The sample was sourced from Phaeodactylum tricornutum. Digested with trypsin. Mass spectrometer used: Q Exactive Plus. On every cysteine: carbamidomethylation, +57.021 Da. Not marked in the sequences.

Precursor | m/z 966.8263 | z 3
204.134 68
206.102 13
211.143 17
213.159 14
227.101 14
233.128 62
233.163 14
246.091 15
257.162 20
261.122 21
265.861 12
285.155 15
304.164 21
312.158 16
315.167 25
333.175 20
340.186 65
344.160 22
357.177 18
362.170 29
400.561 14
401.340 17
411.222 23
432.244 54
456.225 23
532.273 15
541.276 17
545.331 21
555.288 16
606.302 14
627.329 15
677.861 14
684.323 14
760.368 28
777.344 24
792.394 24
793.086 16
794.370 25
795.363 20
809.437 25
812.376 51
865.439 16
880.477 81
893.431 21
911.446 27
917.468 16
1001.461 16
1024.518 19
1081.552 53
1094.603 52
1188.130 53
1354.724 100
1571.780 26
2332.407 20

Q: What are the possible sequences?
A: {"QEVGPETAVLGFVGCPYTLATYIVEGK": "confident, 99%"}

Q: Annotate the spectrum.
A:
- y(2), 204.134
- internal VL, 213.159
- internal PE, 227.101
- internal PY-CO, 233.128
- internal PY, 261.122
- internal GFV, 304.164
- y(3)-H2O, 315.167
- y(3), 333.175
- internal PYT-H2O, 344.160
- b(3), 357.177
- internal PYT, 362.170
- y(4), 432.244
- y(5), 545.331
- y(12) 2+, 677.861
- b(8)-H2O, 794.370
- b(8)-NH3, 795.363
- y(7), 809.437
- b(8), 812.376
- y(8), 880.477
- b(9)-H2O, 893.431
- b(9), 911.446
- b(10), 1024.518
- b(11), 1081.552
- y(10), 1094.603
- y(12), 1354.724
- y(14), 1571.780

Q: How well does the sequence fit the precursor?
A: The calculated m/z comes out at 966.8246, for an error of +1.7 ppm.

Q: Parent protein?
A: uroporphyrinogen decarboxylase (PTTT1_LOCUS46383, A0A8J9SHH4), residues 22 to 48.

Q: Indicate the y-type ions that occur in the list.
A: y2, y3, y4, y5, y7, y8, y10, y12 and y14.